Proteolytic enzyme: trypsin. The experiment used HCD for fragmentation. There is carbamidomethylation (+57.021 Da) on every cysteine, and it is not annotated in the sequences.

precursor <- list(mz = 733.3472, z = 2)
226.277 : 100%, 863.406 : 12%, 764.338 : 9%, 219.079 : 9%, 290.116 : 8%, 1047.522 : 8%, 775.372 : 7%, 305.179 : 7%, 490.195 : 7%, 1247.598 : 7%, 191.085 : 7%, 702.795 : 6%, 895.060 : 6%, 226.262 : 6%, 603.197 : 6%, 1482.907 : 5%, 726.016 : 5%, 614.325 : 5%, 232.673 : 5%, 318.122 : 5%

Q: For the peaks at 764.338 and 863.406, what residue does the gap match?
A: The two peaks differ by 99.068; this matches valine (V), residue mass 99.068.

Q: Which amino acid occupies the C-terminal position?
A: That is lysine (K).

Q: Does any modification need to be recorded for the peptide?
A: Yes, it bears oxidation on M1 and deamidation on N12.

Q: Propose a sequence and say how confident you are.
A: M[Oxidation]AAEAIVEGSAN[Deamidated]GTK (high, 95%)

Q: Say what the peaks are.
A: a2 191.09, b2 219.08, b3 290.12, y3 305.18, b5 490.20, y8 764.34, y9 863.41, y11 1047.52, y13 1247.60

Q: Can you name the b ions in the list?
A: b2, b3 and b5.

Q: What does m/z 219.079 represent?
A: That's b2 at m/z 219.079, in other words the first 2 residues (MA), charge 1+.

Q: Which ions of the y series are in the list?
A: y3, y8, y9, y11 and y13.